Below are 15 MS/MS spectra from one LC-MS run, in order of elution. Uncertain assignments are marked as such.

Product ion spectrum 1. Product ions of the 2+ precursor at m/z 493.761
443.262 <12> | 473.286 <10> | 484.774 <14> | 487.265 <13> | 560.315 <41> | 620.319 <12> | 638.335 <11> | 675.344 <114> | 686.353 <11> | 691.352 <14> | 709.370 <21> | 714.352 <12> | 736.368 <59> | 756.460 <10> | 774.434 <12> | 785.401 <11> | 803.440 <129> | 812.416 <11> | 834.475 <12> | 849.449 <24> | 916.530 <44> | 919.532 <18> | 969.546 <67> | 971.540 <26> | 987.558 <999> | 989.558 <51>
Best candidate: HINSVSAMK
Match probability: 0.90
Other contenders: none found
Matched peaks: b6-H2O at 620.319; b6 at 638.335; b7-H2O at 691.352; b7 at 709.370; y7 at 736.368; y8 at 849.449

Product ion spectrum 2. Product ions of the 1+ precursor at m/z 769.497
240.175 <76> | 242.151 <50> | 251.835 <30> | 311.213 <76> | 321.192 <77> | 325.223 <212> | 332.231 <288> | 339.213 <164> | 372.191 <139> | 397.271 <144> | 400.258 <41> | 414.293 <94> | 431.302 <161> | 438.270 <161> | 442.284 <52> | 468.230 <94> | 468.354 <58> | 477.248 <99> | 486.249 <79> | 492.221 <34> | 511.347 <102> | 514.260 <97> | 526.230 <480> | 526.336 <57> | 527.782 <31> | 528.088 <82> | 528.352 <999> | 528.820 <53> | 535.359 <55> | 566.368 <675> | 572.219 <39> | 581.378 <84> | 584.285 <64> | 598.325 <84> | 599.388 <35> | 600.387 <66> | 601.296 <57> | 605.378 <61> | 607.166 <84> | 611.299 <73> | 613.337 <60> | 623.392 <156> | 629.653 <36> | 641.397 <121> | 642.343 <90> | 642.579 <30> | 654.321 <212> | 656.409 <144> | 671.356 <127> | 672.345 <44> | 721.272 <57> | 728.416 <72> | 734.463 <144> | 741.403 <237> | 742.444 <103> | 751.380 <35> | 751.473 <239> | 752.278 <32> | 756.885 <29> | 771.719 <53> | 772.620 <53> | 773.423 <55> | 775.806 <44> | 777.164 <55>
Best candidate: LGAPVKGK
Match probability: 0.99
Other contenders: none found
Matched peaks: b3 at 242.151; b4-H2O at 321.192; int(PVK) at 325.223; y3 at 332.231; y4 at 431.302; b5 at 438.270; y5 at 528.352; b6 at 566.368; y6 at 599.388; b7-H2O at 605.378; b7 at 623.392; y7 at 656.409; precursor-H2O at 751.473

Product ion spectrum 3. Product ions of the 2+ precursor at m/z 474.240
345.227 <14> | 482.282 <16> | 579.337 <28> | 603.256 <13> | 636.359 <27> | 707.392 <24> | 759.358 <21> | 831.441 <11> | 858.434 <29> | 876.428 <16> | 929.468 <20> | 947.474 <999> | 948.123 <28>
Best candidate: (pyro)-QEAGPHRVA
Match probability: 0.90
Other contenders: none found
Matched peaks: y3 at 345.227; y4 at 482.282; y5 at 579.337; b6 at 603.256; y6 at 636.359; y7 at 707.392; b7 at 759.358; b8 at 858.434; precursor at 947.474

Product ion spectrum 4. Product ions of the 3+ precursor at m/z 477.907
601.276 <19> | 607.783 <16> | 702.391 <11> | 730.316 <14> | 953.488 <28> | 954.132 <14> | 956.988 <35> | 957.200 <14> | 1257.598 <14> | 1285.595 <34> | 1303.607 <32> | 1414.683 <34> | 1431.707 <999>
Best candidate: REWEEAERQAK
Match probability: 0.90
Other contenders: none found
Matched peaks: b4 at 601.276; b9++ at 607.783; y6 at 702.391; b5 at 730.316; y10-H2O at 1257.598; b10 at 1285.595; precursor at 1431.707

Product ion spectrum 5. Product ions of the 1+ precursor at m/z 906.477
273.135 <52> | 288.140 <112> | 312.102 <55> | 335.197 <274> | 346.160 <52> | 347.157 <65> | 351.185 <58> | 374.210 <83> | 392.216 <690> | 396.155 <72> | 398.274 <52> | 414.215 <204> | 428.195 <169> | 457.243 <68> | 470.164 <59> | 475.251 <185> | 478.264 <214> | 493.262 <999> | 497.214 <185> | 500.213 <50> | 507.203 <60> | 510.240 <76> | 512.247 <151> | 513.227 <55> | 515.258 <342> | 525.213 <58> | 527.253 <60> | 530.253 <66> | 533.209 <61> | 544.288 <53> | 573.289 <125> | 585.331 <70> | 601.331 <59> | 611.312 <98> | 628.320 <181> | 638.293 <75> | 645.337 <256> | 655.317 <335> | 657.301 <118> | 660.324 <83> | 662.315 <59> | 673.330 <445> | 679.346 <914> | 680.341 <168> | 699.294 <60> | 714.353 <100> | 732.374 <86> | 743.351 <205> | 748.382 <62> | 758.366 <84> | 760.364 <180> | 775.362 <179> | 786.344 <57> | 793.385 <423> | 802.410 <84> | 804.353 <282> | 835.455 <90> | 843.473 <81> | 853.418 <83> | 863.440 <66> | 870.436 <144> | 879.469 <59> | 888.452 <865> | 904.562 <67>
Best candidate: LNWTGTSK
Match probability: 0.99
Other contenders: none found
Matched peaks: int(WT) at 288.140; y3 at 335.197; int(TGTS) at 347.157; y4-H2O at 374.210; y4 at 392.216; b3 at 414.215; y5-H2O at 475.251; y5 at 493.262; b4 at 515.258; a6 at 645.337; b6-H2O at 655.317; y6-NH3 at 662.315; b6 at 673.330; y6 at 679.346; y6 iso1 at 680.341; a7 at 732.374; b7 at 760.364; y7-H2O at 775.362; y7 at 793.385; precursor-H2O at 888.452

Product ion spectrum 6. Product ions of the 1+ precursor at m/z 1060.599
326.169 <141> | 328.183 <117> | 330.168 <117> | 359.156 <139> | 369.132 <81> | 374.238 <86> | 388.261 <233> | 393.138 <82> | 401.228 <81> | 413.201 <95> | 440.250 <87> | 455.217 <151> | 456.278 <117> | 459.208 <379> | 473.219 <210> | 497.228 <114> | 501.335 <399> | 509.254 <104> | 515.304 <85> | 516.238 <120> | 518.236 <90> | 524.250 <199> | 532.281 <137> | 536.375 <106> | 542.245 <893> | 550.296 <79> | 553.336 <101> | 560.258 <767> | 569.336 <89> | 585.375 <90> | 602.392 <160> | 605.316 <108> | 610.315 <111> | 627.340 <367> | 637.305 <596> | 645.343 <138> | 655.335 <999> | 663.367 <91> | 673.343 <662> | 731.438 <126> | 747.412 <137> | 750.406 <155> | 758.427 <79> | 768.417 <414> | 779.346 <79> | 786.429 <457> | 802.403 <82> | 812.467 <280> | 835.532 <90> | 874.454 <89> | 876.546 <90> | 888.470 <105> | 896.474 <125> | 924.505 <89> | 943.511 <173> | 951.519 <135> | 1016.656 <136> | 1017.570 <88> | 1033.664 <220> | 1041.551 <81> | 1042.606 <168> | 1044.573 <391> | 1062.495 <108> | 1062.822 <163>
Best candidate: SLEETIIQK
Match probability: 0.99
Other contenders: none found
Matched peaks: b3 at 330.168; y3 at 388.261; int(TIIQ) at 456.278; b4 at 459.208; y4 at 501.335; b5-H2O at 542.245; b5 at 560.258; y5-NH3 at 585.375; y5 at 602.392; a6 at 645.343; b6-H2O at 655.335; b6 at 673.343; y6 at 731.438; a7 at 758.427; b7-H2O at 768.417; b7 at 786.429; b8-H2O at 896.474

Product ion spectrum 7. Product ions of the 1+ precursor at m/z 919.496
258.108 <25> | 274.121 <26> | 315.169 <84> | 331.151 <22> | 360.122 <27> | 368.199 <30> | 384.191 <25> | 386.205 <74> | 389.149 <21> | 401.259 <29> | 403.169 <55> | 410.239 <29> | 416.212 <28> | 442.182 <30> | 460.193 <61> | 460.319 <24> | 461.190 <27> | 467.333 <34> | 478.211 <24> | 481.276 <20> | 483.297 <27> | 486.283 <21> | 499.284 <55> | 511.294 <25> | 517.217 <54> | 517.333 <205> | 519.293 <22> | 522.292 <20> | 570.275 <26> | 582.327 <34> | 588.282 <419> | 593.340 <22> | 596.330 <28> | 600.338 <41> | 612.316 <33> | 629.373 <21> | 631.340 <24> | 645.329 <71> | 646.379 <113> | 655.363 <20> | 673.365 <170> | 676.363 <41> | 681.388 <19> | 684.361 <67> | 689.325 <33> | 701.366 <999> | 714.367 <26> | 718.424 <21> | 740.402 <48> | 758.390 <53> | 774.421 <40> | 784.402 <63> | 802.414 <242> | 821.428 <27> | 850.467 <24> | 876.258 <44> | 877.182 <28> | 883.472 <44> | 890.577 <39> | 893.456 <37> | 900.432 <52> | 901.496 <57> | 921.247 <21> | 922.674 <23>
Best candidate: AMAEGKITV
Match probability: 0.99
Other contenders: none found
Matched peaks: int(AEG) at 258.108; b3 at 274.121; int(EGK) at 315.169; int(AEGK) at 386.205; int(MAEG) at 389.149; b4 at 403.169; b5-H2O at 442.182; b5 at 460.193; y4 at 460.319; b5 iso1 at 461.190; y5 at 517.333; b6-H2O at 570.275; b6 at 588.282; y6 at 646.379; a7 at 673.365; b7 at 701.366; a8 at 774.421; b8-H2O at 784.402; b8 at 802.414; precursor-H2O at 901.496

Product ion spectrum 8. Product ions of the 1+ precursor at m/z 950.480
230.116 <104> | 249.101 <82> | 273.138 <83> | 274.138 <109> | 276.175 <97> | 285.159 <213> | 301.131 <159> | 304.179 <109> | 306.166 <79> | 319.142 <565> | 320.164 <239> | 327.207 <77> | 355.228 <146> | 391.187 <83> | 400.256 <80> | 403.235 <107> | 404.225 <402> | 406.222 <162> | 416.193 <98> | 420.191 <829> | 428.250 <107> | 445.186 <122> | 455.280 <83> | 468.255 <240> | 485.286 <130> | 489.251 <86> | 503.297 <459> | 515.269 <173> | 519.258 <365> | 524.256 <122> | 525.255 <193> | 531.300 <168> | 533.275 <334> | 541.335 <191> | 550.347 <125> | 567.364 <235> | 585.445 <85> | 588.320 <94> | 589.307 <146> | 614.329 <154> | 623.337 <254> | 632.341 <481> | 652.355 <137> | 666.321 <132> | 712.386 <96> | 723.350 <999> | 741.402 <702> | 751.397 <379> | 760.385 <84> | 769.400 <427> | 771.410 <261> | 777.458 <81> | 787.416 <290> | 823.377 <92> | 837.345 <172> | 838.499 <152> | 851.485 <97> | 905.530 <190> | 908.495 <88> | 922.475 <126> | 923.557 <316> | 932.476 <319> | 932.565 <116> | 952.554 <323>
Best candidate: GAVGFVTHY
Match probability: 0.99
Other contenders: none found
Matched peaks: b4 at 285.159; y2-H2O at 301.131; y2 at 319.142; int(VGFV) at 403.235; y3 at 420.191; a6 at 503.297; y4 at 519.258; b6 at 531.300; b7-H2O at 614.329; b7 at 632.341; y5 at 666.321; y6 at 723.350; a8 at 741.402; b8-H2O at 751.397; b8 at 769.400; precursor-H2O at 932.476

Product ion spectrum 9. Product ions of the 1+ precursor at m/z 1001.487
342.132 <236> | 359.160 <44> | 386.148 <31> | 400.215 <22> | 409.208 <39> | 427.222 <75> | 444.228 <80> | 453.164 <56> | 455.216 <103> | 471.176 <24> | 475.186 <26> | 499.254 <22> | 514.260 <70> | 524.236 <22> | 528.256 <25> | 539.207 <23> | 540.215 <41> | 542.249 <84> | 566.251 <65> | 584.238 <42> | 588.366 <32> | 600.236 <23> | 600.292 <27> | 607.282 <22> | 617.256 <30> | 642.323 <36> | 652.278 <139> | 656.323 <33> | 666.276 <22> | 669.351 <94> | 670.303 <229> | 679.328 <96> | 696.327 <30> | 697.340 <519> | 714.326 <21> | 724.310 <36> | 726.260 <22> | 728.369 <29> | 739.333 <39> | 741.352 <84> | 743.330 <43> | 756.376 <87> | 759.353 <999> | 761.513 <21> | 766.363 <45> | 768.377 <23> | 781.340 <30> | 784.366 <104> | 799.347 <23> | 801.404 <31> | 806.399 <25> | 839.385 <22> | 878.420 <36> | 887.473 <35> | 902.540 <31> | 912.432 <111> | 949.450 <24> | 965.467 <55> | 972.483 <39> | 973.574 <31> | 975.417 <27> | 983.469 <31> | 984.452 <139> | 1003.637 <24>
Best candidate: LEPEDLSQA
Match probability: 0.60
Other contenders: IEPSDQELA, probability 0.35
The fragments do not clearly separate these candidates.
Matched peaks for the first candidate: int(PED) at 342.132; y4-H2O at 400.215; int(PEDL) at 455.216; int(EPED) at 471.176; int(PEDLS) at 542.249; b5-H2O at 566.251; a6 at 669.351; int(PEDLSQ) at 670.303; b6-H2O at 679.328; b6 at 697.340; a7 at 756.376; y7 at 759.353; b7-H2O at 766.363; b7 at 784.366; b8 at 912.432; precursor-H2O at 983.469; precursor-NH3 at 984.452

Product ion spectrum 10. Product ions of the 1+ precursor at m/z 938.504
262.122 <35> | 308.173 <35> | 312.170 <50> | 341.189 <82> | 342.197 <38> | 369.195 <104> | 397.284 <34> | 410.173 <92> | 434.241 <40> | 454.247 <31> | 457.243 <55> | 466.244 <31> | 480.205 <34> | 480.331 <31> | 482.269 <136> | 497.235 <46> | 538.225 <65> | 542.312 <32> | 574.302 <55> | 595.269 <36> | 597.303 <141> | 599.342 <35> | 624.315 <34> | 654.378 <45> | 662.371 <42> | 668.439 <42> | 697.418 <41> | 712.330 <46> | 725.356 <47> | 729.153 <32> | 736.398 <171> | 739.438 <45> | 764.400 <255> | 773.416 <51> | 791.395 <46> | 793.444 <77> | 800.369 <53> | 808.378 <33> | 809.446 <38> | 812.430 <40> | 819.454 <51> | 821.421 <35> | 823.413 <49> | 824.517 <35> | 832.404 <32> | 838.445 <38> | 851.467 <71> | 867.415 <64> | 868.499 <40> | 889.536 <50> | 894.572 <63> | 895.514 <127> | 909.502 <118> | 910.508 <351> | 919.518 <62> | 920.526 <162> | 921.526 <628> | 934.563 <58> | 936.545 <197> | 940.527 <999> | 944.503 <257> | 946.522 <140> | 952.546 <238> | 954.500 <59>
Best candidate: ILDDIGHGV
Match probability: 0.90
Other contenders: none found
Matched peaks: y3 at 312.170; b3 at 342.197; y4 at 369.195; b4 at 457.243; y5 at 482.269; y6 at 597.303; y7 at 712.330; a7 at 736.398; b7 at 764.400; b8 at 821.421

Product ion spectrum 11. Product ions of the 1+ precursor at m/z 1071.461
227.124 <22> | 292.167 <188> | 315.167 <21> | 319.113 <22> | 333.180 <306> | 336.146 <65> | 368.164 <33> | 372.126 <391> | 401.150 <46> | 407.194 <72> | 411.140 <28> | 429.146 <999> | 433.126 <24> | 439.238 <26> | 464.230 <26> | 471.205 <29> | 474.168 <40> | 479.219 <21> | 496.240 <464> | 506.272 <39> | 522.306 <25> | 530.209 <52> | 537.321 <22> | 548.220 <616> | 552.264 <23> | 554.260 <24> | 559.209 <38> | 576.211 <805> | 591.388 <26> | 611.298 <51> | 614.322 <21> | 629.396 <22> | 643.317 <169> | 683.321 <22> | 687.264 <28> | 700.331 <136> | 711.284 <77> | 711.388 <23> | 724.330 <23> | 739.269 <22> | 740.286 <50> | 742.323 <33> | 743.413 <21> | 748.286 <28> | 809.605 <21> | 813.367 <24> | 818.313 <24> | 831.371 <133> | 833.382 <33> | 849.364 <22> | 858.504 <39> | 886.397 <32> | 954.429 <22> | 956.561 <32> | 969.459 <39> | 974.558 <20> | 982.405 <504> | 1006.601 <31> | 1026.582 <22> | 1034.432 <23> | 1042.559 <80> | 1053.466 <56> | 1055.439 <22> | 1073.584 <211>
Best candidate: (pyro)-QEMGFYKDA
Match probability: 0.99
Other contenders: none found
Matched peaks: int(YK) at 292.167; y3-H2O at 315.167; y3 at 333.180; int(GFY) at 368.164; b3 at 372.126; a4 at 401.150; int(YKD) at 407.194; b4-H2O at 411.140; b4 at 429.146; int(FYK) at 439.238; y4-NH3 at 479.219; y4 at 496.240; a5 at 548.220; int(FYKD) at 554.260; b5 at 576.211; y5 at 643.317; y6-NH3 at 683.321; y6 at 700.331; a6 at 711.284; b6 at 739.269; y7-H2O at 813.367; y7 at 831.371; b7-H2O at 849.364; b8 at 982.405; precursor-H2O at 1053.466

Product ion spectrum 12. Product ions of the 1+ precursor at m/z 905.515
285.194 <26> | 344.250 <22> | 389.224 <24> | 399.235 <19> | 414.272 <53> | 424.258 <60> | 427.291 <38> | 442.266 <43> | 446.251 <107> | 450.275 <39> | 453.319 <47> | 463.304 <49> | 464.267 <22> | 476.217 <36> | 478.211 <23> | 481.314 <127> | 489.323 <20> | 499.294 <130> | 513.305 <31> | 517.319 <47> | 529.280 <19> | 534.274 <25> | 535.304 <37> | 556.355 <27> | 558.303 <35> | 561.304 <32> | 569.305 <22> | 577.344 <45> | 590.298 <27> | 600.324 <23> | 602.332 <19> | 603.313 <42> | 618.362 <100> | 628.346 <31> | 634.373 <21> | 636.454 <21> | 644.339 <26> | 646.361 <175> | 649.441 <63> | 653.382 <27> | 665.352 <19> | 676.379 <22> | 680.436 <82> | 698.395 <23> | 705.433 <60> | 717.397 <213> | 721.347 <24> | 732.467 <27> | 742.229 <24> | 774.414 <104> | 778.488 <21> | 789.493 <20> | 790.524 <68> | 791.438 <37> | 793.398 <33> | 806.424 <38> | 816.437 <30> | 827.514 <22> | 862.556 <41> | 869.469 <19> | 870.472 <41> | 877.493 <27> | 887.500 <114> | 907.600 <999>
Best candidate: AEKLGFAGL
Match probability: 0.99
Other contenders: none found
Matched peaks: y4-H2O at 389.224; a4 at 414.272; b4-H2O at 424.258; b4 at 442.266; y5 at 464.267; b5 at 499.294; y6 at 577.344; a6 at 618.362; b6-H2O at 628.346; b6 at 646.361; y7 at 705.433; b7 at 717.397; b8 at 774.414; y8-H2O at 816.437; precursor-H2O at 887.500

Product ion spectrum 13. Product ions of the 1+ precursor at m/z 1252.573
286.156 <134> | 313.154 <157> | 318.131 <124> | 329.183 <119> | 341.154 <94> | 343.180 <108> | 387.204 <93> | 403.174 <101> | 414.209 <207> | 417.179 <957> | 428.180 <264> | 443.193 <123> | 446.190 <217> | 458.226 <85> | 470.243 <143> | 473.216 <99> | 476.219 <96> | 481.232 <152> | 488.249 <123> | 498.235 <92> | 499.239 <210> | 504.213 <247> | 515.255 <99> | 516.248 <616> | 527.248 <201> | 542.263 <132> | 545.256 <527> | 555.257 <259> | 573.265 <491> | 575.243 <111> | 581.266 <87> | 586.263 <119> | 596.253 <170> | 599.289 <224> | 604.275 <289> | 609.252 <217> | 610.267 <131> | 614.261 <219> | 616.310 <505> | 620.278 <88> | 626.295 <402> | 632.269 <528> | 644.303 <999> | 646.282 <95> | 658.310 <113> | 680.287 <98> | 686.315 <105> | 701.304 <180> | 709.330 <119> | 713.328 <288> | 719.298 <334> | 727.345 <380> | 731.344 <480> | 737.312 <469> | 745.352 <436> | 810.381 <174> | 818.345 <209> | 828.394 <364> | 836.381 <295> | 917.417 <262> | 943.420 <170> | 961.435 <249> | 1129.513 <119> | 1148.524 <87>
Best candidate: TEWVGATTDWS
Match probability: 0.99
Other contenders: none found
Matched peaks: int(WV) at 286.156; int(TTD) at 318.131; int(VGAT) at 329.183; int(WVG) at 343.180; int(WVGA) at 414.209; b3 at 417.179; a4 at 488.249; int(TTDW) at 504.213; b4 at 516.248; b5-H2O at 555.257; b5 at 573.265; y5 at 609.252; a6 at 616.310; b6-H2O at 626.295; b6 at 644.303; y6 at 680.287; y7-H2O at 719.298; b7-H2O at 727.345; y7 at 737.312; b7 at 745.352; b8-H2O at 828.394; y8 at 836.381; b9-H2O at 943.420; b9 at 961.435; b10-H2O at 1129.513

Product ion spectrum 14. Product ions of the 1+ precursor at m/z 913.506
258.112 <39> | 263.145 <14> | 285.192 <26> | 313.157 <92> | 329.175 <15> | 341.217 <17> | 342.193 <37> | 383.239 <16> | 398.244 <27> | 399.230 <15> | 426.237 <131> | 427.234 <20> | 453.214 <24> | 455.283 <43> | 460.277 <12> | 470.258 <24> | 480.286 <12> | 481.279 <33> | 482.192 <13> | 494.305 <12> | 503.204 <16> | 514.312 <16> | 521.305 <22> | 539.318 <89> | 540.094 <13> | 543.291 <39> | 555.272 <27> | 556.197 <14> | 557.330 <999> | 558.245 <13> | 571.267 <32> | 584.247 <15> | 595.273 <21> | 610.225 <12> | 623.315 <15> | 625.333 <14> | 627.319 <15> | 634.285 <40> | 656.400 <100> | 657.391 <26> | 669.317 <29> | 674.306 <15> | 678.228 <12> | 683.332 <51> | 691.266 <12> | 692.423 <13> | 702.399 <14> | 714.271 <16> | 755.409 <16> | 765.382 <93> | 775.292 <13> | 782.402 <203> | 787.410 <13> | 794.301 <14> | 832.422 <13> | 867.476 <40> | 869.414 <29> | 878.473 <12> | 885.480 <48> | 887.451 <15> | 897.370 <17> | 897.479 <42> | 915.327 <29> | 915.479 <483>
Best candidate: DAAVPTNII
Match probability: 0.99
Other contenders: none found
Matched peaks: b3 at 258.112; y3-H2O at 341.217; int(PTNI) at 426.237; int(PTNI) iso1 at 427.234; y4 at 460.277; y5-H2O at 539.318; b6 at 555.272; y5 at 557.330; y6 at 656.400; b7 at 669.317; b8-NH3 at 765.382; b8 at 782.402

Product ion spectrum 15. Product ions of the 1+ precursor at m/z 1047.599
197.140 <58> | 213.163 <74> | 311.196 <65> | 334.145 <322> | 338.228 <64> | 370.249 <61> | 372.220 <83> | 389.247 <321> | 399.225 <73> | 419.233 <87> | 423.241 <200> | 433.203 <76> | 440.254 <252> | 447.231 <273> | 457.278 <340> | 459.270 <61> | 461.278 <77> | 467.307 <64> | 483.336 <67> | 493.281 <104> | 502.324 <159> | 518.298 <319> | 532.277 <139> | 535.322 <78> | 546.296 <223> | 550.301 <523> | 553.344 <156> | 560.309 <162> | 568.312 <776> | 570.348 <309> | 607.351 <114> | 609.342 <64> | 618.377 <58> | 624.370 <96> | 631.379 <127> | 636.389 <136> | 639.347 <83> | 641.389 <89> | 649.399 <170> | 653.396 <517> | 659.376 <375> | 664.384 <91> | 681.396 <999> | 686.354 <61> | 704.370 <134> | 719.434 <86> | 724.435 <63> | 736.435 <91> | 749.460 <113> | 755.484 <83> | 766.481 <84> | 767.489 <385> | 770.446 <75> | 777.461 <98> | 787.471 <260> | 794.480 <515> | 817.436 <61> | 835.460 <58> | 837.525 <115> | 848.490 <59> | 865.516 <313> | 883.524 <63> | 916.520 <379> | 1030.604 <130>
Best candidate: VLGEFLKEI
Match probability: 0.90
Other contenders: none found
Matched peaks: b2 at 213.163; int(GEF) at 334.145; y3 at 389.247; b4 at 399.225; int(LGEF) at 447.231; y4 at 502.324; a5 at 518.298; b5 at 546.296; y5-H2O at 631.379; b6-H2O at 641.389; y5 at 649.399; b6 at 659.376; b7-NH3 at 770.446; b7 at 787.471; y7-H2O at 817.436; y7 at 835.460; b8 at 916.520; precursor-NH3 at 1030.604

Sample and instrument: Organism(s): Homo sapiens. Sample conditions: material: pancreatic islets; clinical group: non-diabetic donor; treatment: none (untreated); extract: HLA class I-bound peptides (W6/32 immunoprecipitation). The peptides under study were measured in the absence of a protease digestion step. Instrument: timsTOF SCP.